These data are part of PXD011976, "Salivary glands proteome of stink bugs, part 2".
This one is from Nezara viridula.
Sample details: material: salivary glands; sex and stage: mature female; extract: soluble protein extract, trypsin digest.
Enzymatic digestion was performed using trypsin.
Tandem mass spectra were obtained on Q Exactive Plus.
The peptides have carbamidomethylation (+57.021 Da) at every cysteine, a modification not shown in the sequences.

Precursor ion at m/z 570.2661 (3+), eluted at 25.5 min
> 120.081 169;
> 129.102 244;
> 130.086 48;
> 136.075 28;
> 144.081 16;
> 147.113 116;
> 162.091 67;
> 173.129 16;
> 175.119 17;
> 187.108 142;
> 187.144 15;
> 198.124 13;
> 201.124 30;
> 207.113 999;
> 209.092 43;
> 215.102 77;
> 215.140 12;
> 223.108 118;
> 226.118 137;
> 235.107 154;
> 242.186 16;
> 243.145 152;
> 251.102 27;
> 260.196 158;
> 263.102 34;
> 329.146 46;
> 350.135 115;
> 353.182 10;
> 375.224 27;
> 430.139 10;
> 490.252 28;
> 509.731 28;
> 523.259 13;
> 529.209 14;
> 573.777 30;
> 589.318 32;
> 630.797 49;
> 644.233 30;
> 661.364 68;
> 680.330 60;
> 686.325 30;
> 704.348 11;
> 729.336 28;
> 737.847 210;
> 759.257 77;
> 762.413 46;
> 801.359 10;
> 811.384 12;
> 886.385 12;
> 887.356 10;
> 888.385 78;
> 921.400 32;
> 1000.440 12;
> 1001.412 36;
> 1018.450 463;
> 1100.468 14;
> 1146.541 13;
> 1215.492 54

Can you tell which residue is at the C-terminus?
Lysine (K)

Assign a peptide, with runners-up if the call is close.
SFDVNKPGCDVDDLK
Confidence: 0.99

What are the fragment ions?
ion	m/z
F immonium	120.081
y1-H2O	129.102
y1-NH3	130.086
y1	147.113
int(DV-CO)	187.108
a2	207.113
int(DV)	215.102
b2	235.107
y2-H2O	242.186
int(NK)	243.145
y2	260.196
int(FD)	263.102
int(DVN)	329.146
b3	350.135
y3	375.224
int(PGCD)	430.139
y4	490.252
y9++	509.731
int(PGCDV)	529.209
y10++	573.777
y5	589.318
y11++	630.797
int(PGCDVD)	644.233
y12++	680.330
y6	704.348
y13-NH3++	729.336
y13++	737.847
y14++	811.384
y8	921.400
y9-H2O	1000.440
y9	1018.450
y10	1146.541